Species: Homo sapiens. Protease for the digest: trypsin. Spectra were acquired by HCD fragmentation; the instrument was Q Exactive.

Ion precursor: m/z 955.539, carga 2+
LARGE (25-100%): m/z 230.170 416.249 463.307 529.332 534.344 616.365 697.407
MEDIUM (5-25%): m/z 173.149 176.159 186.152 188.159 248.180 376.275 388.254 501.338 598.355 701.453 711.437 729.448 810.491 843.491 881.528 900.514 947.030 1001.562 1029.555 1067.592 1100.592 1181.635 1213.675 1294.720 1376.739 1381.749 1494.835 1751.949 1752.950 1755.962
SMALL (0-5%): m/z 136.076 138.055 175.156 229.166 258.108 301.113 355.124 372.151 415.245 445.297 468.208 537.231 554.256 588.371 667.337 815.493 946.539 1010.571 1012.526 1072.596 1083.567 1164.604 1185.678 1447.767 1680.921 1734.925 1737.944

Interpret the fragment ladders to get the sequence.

The precursor appears at m/z 955.539 with charge 2+; its neutral mass is 1909.063 Da.

Starting from water plus a proton (19.018), the y series reads from the C-terminus:
y1 376.275: +357.257 = K(+229.16)
y2 463.307: +87.032 = S
y3 534.344: +71.037 = A
y4 697.407: +163.063 = Y
y5 810.491: +113.084 = L/I
y6 881.528: +71.037 = A
y7 1010.571: +129.043 = E
y8 1067.592: +57.021 = G
y9 1181.635: +114.043 = N
y10 1294.720: +113.085 = L/I
y11 1381.749: +87.029 = S
y12 1494.835: +113.086 = L/I
Last y ion to MH+: 415.24 = W with the terminal +229.16

Reading the b ions from the N-terminus, with a proton (1.007) as the start:
b1 416.249: +415.242 = W with the terminal +229.16
b2 529.332: +113.083 = L/I
b3 616.365: +87.033 = S
b4 729.448: +113.083 = L/I
b5 843.491: +114.043 = N
b6 900.514: +57.023 = G
b7 1029.555: +129.041 = E
b8 1100.592: +71.037 = A
b9 1213.675: +113.083 = L/I
b10 1376.739: +163.064 = Y
b11 1447.767: +71.028 = A
Final b -> MH+ less water: 444.29 = a gap consistent with K(+229.16) + S

(tmt)-WLSINGEAIYASK(tmt) matches; calculated mass 1909.071 Da. The ladders do not distinguish L from I.

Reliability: 0.99
Assigned peaks: cleaved tag (230.170), b1 (416.249), b3 (616.365), y4 (697.407), b2 (529.332), y2 (463.307), y3 (534.344), b8 (1100.592), b7 (1029.555), a1 (388.254), y1 (376.275), b9 (1213.675), y6 (881.528), b4 (729.448), b5 (843.491), y9 (1181.635), y8 (1067.592), y11 (1381.749), y5 (810.491), y12 (1494.835), b3-H2O (598.355), b10 (1376.739), a4 (701.453), b4-H2O (711.437), b6 (900.514), a2 (501.338), a7 (1001.562), p-NH3 2+ (947.030), y10 (1294.720), a3 (588.371), internal-NGEA (372.151), imm Y (136.076), b11 (1447.767), y9-NH3 (1164.604), p-H2O 2+ (946.539), b7-NH3 (1012.526), y7 (1010.571), a8 (1072.596), internal-NGE (301.113), b8-NH3 (1083.567), internal-GEA (258.108), a5 (815.493), y2-H2O (445.297), a9 (1185.678)